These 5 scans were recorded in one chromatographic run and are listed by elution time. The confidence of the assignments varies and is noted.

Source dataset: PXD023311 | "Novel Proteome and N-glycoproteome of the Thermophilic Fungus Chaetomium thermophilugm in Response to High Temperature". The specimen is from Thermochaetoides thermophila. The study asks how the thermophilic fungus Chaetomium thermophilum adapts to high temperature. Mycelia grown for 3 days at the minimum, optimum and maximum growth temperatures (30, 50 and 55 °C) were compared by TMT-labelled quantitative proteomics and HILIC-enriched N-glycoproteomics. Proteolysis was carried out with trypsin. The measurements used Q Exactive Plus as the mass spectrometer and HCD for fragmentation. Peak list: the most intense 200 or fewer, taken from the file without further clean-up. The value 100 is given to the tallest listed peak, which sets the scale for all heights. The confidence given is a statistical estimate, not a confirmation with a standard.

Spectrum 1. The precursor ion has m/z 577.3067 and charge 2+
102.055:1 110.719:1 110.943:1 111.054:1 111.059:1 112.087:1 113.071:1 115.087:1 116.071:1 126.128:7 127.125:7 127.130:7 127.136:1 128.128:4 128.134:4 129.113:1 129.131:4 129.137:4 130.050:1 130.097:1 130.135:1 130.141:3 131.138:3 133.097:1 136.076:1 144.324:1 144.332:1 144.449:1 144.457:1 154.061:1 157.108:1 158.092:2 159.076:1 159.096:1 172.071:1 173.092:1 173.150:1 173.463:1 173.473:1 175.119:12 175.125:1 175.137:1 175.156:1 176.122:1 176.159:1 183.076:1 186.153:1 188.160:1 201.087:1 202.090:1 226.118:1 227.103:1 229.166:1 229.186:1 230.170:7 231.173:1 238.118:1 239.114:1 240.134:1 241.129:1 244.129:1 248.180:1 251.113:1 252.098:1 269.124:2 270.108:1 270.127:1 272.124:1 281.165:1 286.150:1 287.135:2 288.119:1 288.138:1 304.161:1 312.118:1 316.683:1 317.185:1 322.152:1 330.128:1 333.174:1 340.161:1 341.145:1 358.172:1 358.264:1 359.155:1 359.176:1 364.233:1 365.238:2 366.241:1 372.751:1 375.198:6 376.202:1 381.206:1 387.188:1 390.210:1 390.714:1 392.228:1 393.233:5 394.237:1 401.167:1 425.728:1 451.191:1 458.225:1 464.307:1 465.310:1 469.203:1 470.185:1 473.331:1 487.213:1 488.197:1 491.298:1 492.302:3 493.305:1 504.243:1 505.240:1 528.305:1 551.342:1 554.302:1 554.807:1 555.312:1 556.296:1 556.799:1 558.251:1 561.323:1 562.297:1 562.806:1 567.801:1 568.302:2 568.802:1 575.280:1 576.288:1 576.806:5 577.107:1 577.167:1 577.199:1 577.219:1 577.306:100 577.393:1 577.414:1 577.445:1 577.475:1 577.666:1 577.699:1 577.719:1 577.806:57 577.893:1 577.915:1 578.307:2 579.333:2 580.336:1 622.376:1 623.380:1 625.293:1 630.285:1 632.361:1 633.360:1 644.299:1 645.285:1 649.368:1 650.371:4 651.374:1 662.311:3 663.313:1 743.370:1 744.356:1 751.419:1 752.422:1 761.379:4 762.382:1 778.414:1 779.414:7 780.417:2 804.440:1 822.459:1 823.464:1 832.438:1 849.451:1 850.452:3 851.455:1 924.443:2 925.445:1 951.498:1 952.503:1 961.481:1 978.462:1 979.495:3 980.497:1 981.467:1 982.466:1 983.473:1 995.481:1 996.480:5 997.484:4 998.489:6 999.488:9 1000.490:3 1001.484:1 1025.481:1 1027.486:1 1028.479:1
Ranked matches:
1) [TMT6plex]-YVSAEAER: very high
Peak assignments:
mz,ion
102.055,imm. E
112.087,imm. R-17
126.128,reporter
127.125,reporter
127.130,reporter
127.136,reporter
128.128,reporter
128.134,reporter
129.113,imm. R
129.131,reporter
129.137,reporter
130.135,reporter
130.141,reporter
131.138,reporter
136.076,imm. Y
157.108,y1-18
158.092,y1-17
159.076,int(SA)
159.096,y1-17 M+1
173.092,int(AE-28)
175.119,y1
183.076,int(AE-18)
201.087,int(AE)
202.090,int(AE) M+1
230.170,whole tag
231.173,whole tag M+1
270.108,int(SAE-18)
272.124,int(AEA)
286.150,y2-18
287.135,y2-17
288.119,int(SAE)
288.138,y2-17 M+1
304.161,y2
312.118,int(EAE-18)
330.128,int(EAE)
358.172,y3-17
359.155,int(SAEA)
359.176,y3-17 M+1
365.238,a1
366.241,a1 M+1
375.198,y3
376.202,y3 M+1
387.188,int(VSAE)
393.233,b1
394.237,b1 M+1
401.167,int(AEAE)
464.307,a2
465.310,a2 M+1
487.213,y4-17
492.302,b2
493.305,b2 M+1
504.243,y4
551.342,a3
558.251,y5-17
561.323,b3-18
568.302,precursor-18(2+)
568.802,precursor-18(2+) M+1
575.280,y5
576.288,y5 M+1
577.306,precursor(2+)
579.333,b3
580.336,b3 M+1
622.376,a4
623.380,a4 M+1
632.361,b4-18
633.360,b4-18 M+1
644.299,y6-18
645.285,y6-17
650.371,b4
651.374,b4 M+1
662.311,y6
663.313,y6 M+1
743.370,y7-18
744.356,y7-17
751.419,a5
752.422,a5 M+1
761.379,y7
762.382,y7 M+1
779.414,b5
780.417,b5 M+1
822.459,a6
823.464,a6 M+1
832.438,b6-18
850.452,b6
851.455,b6 M+1
951.498,a7
952.503,a7 M+1
961.481,b7-18
979.495,b7
980.497,b7 M+1

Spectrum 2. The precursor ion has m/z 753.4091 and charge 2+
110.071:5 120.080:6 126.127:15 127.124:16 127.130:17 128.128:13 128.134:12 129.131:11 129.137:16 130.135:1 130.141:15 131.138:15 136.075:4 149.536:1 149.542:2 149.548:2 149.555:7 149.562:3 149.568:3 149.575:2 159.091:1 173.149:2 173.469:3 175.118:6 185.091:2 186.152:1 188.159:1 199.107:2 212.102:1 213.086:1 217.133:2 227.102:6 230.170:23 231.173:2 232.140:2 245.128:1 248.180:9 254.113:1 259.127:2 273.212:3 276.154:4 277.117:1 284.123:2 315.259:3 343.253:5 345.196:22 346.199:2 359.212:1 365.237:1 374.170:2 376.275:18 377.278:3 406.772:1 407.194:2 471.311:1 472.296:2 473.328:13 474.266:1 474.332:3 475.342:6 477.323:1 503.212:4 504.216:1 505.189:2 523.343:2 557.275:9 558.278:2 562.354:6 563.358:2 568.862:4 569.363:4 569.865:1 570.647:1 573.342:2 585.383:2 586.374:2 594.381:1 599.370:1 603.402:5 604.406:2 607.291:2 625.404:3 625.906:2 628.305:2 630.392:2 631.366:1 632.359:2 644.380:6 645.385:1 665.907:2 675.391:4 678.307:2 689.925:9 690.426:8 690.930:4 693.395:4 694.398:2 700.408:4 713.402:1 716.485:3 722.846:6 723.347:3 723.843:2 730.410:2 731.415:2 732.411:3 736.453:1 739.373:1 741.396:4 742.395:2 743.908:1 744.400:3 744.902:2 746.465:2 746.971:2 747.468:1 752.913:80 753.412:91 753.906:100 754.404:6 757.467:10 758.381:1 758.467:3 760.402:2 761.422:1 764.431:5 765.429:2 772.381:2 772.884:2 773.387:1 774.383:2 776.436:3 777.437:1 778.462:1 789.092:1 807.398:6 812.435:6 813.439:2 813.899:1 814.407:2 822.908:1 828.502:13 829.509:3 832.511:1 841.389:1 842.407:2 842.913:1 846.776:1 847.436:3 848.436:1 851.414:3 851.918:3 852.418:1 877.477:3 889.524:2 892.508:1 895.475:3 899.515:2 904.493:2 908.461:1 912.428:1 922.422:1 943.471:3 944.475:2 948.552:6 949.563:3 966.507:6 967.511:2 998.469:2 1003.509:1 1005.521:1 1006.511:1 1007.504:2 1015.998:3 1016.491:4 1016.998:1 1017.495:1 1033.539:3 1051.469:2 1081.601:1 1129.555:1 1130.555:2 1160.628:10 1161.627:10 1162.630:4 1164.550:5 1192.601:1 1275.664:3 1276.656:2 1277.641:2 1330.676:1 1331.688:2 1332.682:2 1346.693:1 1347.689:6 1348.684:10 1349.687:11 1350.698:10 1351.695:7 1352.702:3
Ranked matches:
1) [TMT6plex]-DPDALAMWK[TMT6plex] via the M+1 peak: moderate
Peak assignments:
mz,ion
126.127,reporter
127.124,reporter
127.130,reporter
128.128,reporter
128.134,reporter
129.131,reporter
129.137,reporter
130.135,reporter
130.141,reporter
131.138,reporter
159.091,imm. W
230.170,whole tag
231.173,whole tag M+1
284.123,int(PDA)
345.196,b1
346.199,b1 M+1
376.275,y1
377.278,y1 M+1
557.275,b3
558.278,b3 M+1
562.354,y2
563.358,y2 M+1
693.395,y3
694.398,y3 M+1
713.402,a5
741.396,b5
742.395,b5 M+1
743.908,precursor-18(2+)
744.400,precursor-17(2+)
744.902,precursor-17(2+) M+1
752.913,precursor(2+)
753.412,precursor(2+) M+1
764.431,y4
765.429,y4 M+1
812.435,b6
813.439,b6 M+1
943.471,b7
944.475,b7 M+1
948.552,y6
949.563,y6 M+1
1129.555,b8
1130.555,b8 M+1
1160.628,y8
1161.627,y8 M+1
1162.630,y8 M+2
Likely interfering peptide: [TMT6plex]-DFDYAAAFK[TMT6plex] (2+, m/z 753.41): y2 523.343, y3 594.381, b3 607.291, y5 736.453, b5 841.389, y6 899.515, b6 912.428

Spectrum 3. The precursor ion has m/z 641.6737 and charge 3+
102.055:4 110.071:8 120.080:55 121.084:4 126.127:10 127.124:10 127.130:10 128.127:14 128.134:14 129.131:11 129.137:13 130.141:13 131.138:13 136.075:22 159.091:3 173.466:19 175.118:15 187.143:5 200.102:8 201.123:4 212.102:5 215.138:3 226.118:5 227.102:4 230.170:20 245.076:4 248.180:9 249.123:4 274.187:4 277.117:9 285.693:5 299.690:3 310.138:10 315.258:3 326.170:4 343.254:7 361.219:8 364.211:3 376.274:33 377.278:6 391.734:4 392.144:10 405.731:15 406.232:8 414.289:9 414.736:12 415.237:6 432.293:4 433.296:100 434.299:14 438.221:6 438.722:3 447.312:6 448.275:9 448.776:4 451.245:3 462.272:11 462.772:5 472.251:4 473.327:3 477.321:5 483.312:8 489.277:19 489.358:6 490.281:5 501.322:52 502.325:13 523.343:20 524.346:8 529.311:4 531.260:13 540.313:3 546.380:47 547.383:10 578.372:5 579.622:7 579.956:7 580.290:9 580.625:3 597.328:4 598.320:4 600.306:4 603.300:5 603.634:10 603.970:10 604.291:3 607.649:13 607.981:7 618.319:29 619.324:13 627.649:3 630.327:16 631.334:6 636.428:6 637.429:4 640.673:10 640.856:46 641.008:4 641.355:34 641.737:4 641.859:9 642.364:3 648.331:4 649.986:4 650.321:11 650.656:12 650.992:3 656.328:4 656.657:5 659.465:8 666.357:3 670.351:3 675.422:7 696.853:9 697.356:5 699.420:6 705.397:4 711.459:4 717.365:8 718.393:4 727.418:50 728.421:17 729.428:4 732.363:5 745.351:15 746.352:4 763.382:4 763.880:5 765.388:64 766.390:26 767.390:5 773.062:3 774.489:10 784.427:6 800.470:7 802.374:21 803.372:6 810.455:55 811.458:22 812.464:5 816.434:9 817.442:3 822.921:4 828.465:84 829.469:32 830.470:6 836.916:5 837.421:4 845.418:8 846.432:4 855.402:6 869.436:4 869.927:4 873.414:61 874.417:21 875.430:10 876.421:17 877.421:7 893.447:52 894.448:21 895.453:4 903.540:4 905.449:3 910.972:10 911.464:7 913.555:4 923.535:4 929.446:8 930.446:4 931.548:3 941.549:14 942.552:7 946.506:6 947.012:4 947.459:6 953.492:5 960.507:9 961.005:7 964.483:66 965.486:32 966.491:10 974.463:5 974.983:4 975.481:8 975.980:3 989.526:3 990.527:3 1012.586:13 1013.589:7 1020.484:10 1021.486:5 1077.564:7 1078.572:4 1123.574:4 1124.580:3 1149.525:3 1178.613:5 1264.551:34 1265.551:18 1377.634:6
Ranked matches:
1) [TMT6plex]-EGDVDGAFEDLIGK[TMT6plex]: very high
Peak assignments:
mz,ion
102.055,imm. E
120.080,imm. F
121.084,imm. F M+1
126.127,reporter
127.124,reporter
127.130,reporter
128.127,reporter
128.134,reporter
129.131,reporter
129.137,reporter
130.141,reporter
131.138,reporter
230.170,whole tag
376.274,y1
377.278,y1 M+1
392.144,int(FED)
433.296,y2
434.299,y2 M+1
531.260,b3
546.380,y3
547.383,y3 M+1
630.327,b4
631.334,b4 M+1
659.465,y4
745.351,b5
746.352,b5 M+1
774.489,y5
802.374,b6
803.372,b6 M+1
845.418,a7
855.402,b7-18
873.414,b7
874.417,b7 M+1
903.540,y6
1020.484,b8
1021.486,b8 M+1
1149.525,b9
1264.551,b10
1265.551,b10 M+1
1377.634,b11

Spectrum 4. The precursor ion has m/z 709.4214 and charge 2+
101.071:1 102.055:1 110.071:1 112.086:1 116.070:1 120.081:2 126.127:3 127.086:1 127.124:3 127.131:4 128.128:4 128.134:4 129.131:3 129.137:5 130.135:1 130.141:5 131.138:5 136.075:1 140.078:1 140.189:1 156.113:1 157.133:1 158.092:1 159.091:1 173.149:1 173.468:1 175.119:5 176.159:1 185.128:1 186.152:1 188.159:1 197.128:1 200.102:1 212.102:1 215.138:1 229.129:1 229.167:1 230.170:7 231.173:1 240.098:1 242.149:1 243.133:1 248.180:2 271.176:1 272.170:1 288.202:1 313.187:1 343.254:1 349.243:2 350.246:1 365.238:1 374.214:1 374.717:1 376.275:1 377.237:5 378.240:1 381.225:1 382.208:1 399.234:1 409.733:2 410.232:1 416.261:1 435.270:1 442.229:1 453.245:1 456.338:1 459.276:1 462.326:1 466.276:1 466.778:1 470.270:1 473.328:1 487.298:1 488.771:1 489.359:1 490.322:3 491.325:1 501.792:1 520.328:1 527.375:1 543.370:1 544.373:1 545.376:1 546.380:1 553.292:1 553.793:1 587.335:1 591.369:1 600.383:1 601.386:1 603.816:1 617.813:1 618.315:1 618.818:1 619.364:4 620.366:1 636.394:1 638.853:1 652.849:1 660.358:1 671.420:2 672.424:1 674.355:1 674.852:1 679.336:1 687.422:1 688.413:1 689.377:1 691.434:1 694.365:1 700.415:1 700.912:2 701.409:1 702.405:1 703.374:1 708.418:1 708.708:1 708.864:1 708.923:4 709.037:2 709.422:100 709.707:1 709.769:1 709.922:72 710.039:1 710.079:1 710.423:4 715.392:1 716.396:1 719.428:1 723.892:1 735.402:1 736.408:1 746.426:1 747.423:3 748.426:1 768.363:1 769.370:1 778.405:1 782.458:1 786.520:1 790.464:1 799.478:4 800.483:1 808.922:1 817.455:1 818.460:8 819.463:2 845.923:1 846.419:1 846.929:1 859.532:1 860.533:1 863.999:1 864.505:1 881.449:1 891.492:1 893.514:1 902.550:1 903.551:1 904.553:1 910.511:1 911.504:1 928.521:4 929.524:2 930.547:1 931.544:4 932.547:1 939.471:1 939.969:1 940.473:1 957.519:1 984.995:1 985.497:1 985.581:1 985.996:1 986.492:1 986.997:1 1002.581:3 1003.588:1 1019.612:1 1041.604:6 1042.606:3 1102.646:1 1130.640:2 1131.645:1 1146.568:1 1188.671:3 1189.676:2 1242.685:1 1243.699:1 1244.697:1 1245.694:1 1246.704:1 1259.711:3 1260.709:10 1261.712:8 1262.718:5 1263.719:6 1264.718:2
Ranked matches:
1) [TMT6plex]-FLEQAIAQIR: very high
Peak assignments:
mz,ion
101.071,imm. Q
102.055,imm. E
112.086,imm. R-17
120.081,imm. F
126.127,reporter
127.124,reporter
127.131,reporter
128.128,reporter
128.134,reporter
129.131,reporter
129.137,reporter
130.135,reporter
130.141,reporter
131.138,reporter
157.133,int(AI-28)
158.092,y1-17
175.119,y1
185.128,int(AI)
200.102,int(QA)
215.138,int(LE-28)
230.170,whole tag
231.173,whole tag M+1
242.149,int(QI)
243.133,int(LE)
271.176,y2-17
288.202,y2
313.187,int(QAI)
349.243,a1
350.246,a1 M+1
377.237,b1
378.240,b1 M+1
399.234,y3-17
416.261,y3
442.229,int(LEQA)
462.326,a2
470.270,y4-17
487.298,y4
490.322,b2
491.325,b2 M+1
591.369,a3
600.383,y5
601.386,y5 M+1
619.364,b3
620.366,b3 M+1
671.420,y6
672.424,y6 M+1
700.415,precursor-18(2+)
700.912,precursor-17(2+)
701.409,precursor-17(2+) M+1
709.422,precursor(2+)
709.922,precursor(2+) M+1
710.423,precursor(2+) M+2
719.428,a4
747.423,b4
748.426,b4 M+1
782.458,y7-17
790.464,a5
799.478,y7
800.483,y7 M+1
818.460,b5
819.463,b5 M+1
903.551,a6
904.553,a6 M+1
910.511,y8-18
928.521,y8
929.524,y8 M+1
931.544,b6
932.547,b6 M+1
1002.581,b7
1003.588,b7 M+1
1041.604,y9
1042.606,y9 M+1
1102.646,a8
1130.640,b8
1131.645,b8 M+1

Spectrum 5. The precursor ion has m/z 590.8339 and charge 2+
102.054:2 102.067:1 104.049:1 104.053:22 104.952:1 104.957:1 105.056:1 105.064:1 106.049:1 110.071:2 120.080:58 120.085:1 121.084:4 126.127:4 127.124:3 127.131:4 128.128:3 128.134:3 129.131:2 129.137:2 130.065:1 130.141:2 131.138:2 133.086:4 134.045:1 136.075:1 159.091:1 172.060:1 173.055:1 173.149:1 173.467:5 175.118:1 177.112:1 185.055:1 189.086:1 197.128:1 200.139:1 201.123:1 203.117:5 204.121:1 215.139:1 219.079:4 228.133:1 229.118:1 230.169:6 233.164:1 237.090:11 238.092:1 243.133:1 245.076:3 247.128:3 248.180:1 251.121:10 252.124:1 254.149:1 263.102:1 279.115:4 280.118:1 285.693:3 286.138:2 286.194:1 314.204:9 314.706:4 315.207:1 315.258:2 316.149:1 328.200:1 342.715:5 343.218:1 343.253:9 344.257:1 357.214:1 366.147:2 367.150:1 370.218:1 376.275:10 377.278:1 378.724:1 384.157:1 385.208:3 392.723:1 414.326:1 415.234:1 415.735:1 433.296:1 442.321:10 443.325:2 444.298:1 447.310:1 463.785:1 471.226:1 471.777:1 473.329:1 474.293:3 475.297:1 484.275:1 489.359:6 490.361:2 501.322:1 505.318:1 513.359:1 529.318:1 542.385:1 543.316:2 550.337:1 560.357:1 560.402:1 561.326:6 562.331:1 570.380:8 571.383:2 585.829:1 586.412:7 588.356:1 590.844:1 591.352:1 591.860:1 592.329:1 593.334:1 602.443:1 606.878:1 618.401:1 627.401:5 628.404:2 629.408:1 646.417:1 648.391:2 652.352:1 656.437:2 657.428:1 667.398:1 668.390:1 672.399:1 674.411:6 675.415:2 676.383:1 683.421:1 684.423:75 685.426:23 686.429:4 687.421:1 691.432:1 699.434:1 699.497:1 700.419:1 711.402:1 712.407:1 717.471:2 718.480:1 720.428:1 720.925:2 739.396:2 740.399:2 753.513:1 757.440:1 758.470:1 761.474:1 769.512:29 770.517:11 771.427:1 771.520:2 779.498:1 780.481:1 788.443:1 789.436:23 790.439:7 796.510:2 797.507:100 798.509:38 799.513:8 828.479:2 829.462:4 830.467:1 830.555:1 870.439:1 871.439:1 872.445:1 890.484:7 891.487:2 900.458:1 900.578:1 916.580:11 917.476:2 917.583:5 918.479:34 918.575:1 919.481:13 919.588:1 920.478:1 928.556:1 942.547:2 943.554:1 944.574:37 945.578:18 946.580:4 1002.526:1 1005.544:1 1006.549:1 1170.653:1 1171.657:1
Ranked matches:
1) [TMT6plex]-LVQGGLFMS: very high
Peak assignments:
mz,ion
104.053,imm. M
105.056,imm. M M+1
106.049,y1
120.080,imm. F
121.084,imm. F M+1
126.127,reporter
127.124,reporter
127.131,reporter
128.128,reporter
128.134,reporter
129.131,reporter
129.137,reporter
130.141,reporter
131.138,reporter
200.139,int(VQ-28)
219.079,y2-18
228.133,int(VQ)
230.169,whole tag
237.090,y2
238.092,y2 M+1
251.121,int(FM-28)
252.124,int(FM-28) M+1
279.115,int(FM)
280.118,int(FM) M+1
315.258,a1
343.253,b1
344.257,b1 M+1
366.147,y3-18
367.150,y3-18 M+1
384.157,y3
414.326,a2
442.321,b2
443.325,b2 M+1
542.385,a3
570.380,b3
571.383,b3 M+1
627.401,b4
628.404,b4 M+1
629.408,b4 M+2
667.398,b5-17
684.423,b5
685.426,b5 M+1
686.429,b5 M+2
769.512,a6
770.517,a6 M+1
771.520,a6 M+2
779.498,b6-18
780.481,b6-17
797.507,b6
798.509,b6 M+1
799.513,b6 M+2
916.580,a7
917.583,a7 M+1
944.574,b7
945.578,b7 M+1
946.580,b7 M+2